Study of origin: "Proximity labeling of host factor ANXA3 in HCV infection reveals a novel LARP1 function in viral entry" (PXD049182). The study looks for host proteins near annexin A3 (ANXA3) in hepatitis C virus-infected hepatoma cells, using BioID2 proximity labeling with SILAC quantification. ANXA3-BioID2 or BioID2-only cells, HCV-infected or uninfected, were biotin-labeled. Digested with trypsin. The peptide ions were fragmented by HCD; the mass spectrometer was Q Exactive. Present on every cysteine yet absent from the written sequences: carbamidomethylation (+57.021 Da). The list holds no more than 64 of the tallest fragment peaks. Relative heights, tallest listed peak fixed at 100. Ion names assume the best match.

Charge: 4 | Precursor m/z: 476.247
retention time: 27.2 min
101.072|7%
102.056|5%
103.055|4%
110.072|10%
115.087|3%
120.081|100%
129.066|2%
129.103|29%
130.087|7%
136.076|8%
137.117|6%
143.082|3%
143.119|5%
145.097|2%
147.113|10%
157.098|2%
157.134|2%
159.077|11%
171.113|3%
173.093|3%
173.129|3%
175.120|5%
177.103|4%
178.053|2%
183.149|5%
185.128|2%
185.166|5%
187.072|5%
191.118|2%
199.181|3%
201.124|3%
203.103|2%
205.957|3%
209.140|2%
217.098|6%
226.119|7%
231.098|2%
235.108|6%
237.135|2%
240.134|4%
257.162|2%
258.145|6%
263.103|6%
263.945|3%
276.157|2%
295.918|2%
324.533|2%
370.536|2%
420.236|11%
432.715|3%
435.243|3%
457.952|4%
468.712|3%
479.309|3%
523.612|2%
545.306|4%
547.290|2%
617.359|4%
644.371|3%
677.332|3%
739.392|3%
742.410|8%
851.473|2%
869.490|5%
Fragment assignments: 147.11 y(1) +K | 545.31 y(5) | 644.37 y(6) +V | 869.49 y(8) +PQ | 435.24 y(8)^2+ | 617.36 y(11)^2+ +HVK | 523.61 y(14)^3+ +TSM[+15.9949] | 547.29 y(15)^3+ +A | 263.10 b(2) +FD | 129.10 y(1)-H2O | 130.09 y(1)-NH3 | 257.16 y(2)-H2O | 258.15 y(2)-NH3 | 235.11 a(2) | 115.09 int. AA-CO | 143.08 int. AA | 143.12 int. VA-CO | 145.10 int. AT-CO | 159.08 int. DA-CO | 171.11 int. VA | 173.09 int. AT | 187.07 int. DA | 209.14 int. HV-CO | 226.12 int. PQ | 237.14 int. HV | 101.07 Imm-Q | 110.07 Imm-H | 120.08 Imm-F
First choice: FDATSM[+15.9949]HVKPQVAAQQK
ID confidence: 0.90
Alternatives: none
PTMs: oxidation on M6; Molecular formula: C82H132N24O26S; Calculated mass: 1900.9465 Da; Explained intensity: 65%; From protein: Villin-1 (VIL1, P09327); Position in protein: 375-391